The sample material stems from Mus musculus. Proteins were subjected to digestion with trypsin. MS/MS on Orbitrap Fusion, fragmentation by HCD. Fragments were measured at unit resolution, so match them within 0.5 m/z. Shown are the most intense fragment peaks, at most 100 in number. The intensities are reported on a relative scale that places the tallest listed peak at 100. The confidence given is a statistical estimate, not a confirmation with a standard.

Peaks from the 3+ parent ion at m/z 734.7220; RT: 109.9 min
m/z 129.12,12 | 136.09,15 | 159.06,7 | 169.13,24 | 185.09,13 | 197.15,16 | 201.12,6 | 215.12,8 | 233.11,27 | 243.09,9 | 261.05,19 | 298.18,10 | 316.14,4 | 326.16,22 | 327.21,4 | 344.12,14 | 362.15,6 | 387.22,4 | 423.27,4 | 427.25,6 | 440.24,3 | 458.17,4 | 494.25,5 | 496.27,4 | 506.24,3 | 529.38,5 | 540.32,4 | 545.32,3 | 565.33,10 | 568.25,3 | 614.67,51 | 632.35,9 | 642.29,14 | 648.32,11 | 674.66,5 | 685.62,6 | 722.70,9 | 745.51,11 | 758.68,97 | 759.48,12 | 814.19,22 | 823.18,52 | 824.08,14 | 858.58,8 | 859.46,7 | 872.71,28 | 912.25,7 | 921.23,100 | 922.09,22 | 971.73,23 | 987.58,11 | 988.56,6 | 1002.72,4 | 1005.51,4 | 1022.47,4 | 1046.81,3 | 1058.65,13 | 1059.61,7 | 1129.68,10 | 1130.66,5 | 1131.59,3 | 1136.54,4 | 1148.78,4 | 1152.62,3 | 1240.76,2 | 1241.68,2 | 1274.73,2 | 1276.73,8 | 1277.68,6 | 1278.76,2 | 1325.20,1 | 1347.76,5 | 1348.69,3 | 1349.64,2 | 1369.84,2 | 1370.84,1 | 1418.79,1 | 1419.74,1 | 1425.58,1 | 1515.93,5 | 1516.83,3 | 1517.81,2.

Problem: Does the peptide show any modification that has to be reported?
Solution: The answer is no.

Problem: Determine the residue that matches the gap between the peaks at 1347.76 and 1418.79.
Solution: The spacing comes out at 71.03. That corresponds to alanine (A), residue mass 71.04.

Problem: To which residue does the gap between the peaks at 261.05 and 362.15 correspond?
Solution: Gap: 101.10 | Match: threonine (T) | Residue mass: 101.05

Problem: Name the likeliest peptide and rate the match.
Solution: EMTPVEPAAFAAELISRLEK (high)

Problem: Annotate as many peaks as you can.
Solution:
ion	m/z
y1-H2O	129.12
a2	233.11
b2-H2O	243.09
b2	261.05
b3-H2O or b6++	344.12
b3	362.15
b5-H2O	540.32
y4	545.32
y10++	565.33
y17+++	614.67
y5	632.35
y18+++	648.32
y12++	674.66
y6	745.51
y14++	758.68
y15-H2O++	814.19
y15++	823.18
y7	858.58
y16++	872.71
y17++	921.23
y18++	971.73
y8	987.58
y8 isotope	988.56
y9	1058.65
y9 isotope	1059.61
y10	1129.68
y10 isotope	1130.66
y11	1276.73
y11 isotope	1277.68
y12	1347.76
y12 isotope	1348.69
y13	1418.79
y13 isotope	1419.74
y14	1515.93
y14 isotope	1516.83

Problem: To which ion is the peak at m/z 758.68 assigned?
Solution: That peak, m/z 758.68, is y14++: the last 14 residues (PAAFAAELISRLEK), charge 2+.

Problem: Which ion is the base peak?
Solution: m/z 921.23 represents y17++, namely the last 17 residues (PVEPAAFAAELISRLEK), charge 2+.